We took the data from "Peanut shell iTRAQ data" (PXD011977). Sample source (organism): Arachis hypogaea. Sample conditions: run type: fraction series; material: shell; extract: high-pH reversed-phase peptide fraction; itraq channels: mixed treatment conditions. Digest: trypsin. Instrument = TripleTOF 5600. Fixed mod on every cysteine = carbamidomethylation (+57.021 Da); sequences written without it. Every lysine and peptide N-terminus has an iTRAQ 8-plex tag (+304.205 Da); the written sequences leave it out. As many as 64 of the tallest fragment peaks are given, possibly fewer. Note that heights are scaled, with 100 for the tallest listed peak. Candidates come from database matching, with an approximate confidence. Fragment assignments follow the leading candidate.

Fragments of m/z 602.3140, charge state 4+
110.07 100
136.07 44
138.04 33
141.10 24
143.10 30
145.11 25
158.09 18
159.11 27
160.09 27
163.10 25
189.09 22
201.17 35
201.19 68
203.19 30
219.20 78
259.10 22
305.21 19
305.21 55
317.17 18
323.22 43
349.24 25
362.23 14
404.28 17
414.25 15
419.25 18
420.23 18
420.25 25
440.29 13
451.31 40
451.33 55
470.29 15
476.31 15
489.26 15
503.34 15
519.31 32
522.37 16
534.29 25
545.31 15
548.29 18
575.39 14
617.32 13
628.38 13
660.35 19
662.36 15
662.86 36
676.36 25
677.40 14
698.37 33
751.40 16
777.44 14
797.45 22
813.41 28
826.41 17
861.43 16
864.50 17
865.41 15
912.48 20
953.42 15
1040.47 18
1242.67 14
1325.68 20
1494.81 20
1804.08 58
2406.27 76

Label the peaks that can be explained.
419.25 → y3
548.29 → y4
813.41 → y6
912.48 → y7
519.31 → b2
476.31 → b3(2+)
662.86 → b6(2+)
698.37 → b7(2+)
1494.81 → b8
797.45 → b9(2+)
158.09 → y1-NH3
110.07 → immonium H

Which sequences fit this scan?
1. DVKEEDAVVHQELMR 0.99

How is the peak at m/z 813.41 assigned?
The identity of the m/z 813.41 peak is y6: the last 6 residues (HQELMR), charge 1+.

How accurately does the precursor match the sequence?
The error is -23.5 ppm relative to the theoretical m/z of 602.3281.